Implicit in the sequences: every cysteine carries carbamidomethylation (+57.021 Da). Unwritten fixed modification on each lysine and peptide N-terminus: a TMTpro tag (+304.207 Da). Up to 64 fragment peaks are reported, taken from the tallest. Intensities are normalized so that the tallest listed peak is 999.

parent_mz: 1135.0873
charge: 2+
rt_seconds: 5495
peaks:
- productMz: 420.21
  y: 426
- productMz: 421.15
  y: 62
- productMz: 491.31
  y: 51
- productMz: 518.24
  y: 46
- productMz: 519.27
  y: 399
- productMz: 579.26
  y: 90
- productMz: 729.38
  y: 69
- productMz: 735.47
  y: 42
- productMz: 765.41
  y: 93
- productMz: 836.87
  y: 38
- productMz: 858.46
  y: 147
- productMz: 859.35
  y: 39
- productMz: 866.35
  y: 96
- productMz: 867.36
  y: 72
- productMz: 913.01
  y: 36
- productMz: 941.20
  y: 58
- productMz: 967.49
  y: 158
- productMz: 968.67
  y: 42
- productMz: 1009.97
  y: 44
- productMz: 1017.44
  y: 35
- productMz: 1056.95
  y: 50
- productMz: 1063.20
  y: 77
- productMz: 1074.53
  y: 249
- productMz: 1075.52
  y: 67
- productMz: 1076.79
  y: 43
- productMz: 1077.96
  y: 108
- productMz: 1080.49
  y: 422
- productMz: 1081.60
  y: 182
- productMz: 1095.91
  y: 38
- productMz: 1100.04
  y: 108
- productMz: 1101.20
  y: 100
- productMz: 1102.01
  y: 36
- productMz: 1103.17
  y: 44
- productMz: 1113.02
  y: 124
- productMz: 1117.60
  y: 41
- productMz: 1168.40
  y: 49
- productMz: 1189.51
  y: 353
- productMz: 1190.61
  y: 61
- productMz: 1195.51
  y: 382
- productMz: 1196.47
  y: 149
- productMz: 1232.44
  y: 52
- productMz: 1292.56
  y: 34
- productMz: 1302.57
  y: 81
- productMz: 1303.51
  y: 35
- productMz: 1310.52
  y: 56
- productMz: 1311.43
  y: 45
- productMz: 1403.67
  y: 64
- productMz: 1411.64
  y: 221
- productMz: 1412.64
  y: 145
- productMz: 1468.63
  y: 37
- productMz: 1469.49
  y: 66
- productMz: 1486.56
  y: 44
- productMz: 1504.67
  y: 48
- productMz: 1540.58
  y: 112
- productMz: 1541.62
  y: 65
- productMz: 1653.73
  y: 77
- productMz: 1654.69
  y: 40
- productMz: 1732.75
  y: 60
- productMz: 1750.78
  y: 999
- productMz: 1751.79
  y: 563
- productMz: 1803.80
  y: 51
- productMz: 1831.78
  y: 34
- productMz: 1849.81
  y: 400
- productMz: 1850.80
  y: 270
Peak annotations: b1 (420.21), b1 isotope (421.15), a2 (491.31), b2 (519.27), y4 (579.26), b4 (729.38), y5 (765.41), b5 (858.46), b5 isotope (859.35), y6 (866.35), y7 (967.49), y7 isotope (968.67), b7 (1074.53), b7 isotope (1075.52), y8 (1080.49), y8 isotope (1081.60), b8 (1189.51), b8 isotope (1190.61), y9 (1195.51), y9 isotope (1196.47), y10-H2O (1292.56), b9 (1302.57), b9 isotope (1303.51), y10 (1310.52), y10 isotope (1311.43), b10 (1403.67), y11 (1411.64), y11 isotope (1412.64), b11 (1504.67), y12 (1540.58), y12 isotope (1541.62), y13 (1653.73), y13 isotope (1654.69), y14-H2O (1732.75), y14 (1750.78), y14 isotope (1751.79), b13 (1803.80), y15-H2O (1831.78), y15 (1849.81), y15 isotope (1850.80)
Sequences that fit:
#1 DVPLETDDLTTWLYQR (prob. 99%)
Mods: only the fixed ones | Formula: C96[13C]7H158N22[15N]2O33 | Error: +0.1 ppm | Intensity explained: 83% | Bonds covered: 13 of 15 | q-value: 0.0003 | Protein match: Acyl-CoA:lysophosphatidylglycerol acyltransferase 1 (LPGAT1, Q92604) | Location: 291-306 | Organism: Homo sapiens | Observed mass: 2268.160 Da | Order taken from the database: Y14-R16

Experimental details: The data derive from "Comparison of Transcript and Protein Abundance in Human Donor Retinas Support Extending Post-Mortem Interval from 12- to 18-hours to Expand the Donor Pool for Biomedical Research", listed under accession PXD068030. Sample organism: Homo sapiens. Experimental condition: material: retina (macular punch inferior to fovea); mixed in multiplex: post-mortem interval 12 h and 18 h, 7 donors; fraction: high pH fraction 25% acetonitrile. The enzyme used for digestion was trypsin. Tandem mass spectra were obtained on Orbitrap Eclipse by means of CID fragmentation. Fragment masses are of low resolution, good to about 0.5 m/z.